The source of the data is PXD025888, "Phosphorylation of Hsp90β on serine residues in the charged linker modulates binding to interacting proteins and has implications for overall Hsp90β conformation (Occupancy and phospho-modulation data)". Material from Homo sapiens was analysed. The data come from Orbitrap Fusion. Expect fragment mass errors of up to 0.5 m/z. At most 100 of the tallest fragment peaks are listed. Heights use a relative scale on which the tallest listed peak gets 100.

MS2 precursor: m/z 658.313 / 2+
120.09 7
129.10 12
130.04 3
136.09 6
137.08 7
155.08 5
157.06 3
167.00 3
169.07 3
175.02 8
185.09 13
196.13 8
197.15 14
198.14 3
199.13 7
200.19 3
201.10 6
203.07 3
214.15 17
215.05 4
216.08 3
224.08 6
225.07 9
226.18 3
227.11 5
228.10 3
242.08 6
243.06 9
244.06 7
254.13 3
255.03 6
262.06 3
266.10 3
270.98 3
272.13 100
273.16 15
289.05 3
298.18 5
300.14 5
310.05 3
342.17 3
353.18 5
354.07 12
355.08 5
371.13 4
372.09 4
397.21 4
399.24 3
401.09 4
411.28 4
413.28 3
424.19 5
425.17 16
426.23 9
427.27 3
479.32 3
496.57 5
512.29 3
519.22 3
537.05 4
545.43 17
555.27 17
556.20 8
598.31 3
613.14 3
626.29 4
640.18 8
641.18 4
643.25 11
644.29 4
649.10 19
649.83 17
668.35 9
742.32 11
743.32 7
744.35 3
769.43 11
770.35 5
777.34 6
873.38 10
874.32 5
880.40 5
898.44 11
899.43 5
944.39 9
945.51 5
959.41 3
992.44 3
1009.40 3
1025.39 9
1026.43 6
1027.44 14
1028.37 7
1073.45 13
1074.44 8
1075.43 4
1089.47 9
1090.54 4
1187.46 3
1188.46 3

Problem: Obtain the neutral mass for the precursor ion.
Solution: Subtract 1.00728 from the m/z and multiply the result by 2: 1314.611 Da.

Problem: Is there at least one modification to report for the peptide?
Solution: Yes: carbamidomethylation on C2 and a heavy SILAC label on R10.

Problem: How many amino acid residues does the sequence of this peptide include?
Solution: The peptide has 10 residues.

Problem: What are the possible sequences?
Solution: QC[+57.0215]EETIEQLR[+10.0083]
Chance of being right: 99%
Runners-up: none

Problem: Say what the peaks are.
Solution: 272.13 -> b2-NH3 | 649.10 -> parent-H2O²⁺ | 555.27 -> y4 | 1027.44 -> y8 | 185.09 -> y1 | 898.44 -> y7 | 769.43 -> y6 | 873.38 -> b7-NH3 | 426.23 -> y3 | 668.35 -> y5 | 556.20 -> y4 isotope | 1028.37 -> y8 isotope | 770.35 -> y6 isotope | 880.40 -> y7-H2O | 899.43 -> y7 isotope | 874.32 -> b7-NH3 isotope | 298.18 -> y2 | 401.09 -> b3-NH3 | 270.98 -> b2-H2O | 1187.46 -> y9 | 1009.40 -> y8-H2O | 427.27 -> y3 isotope | 289.05 -> b2 | 1188.46 -> y9 isotope | 519.22 -> a4

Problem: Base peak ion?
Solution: m/z 272.13 is b2-NH3: the first 2 residues (QC), charge 1+ after loss of ammonia.

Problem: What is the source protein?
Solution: Zinc finger CCHC domain-containing protein 8 (ZCCHC8, Q6NZY4), residues 55 to 64.

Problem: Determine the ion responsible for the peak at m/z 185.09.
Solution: The peak at m/z 185.09 is assigned to y1, which represents the last residue (R), charge 1+.

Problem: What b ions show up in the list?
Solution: b2.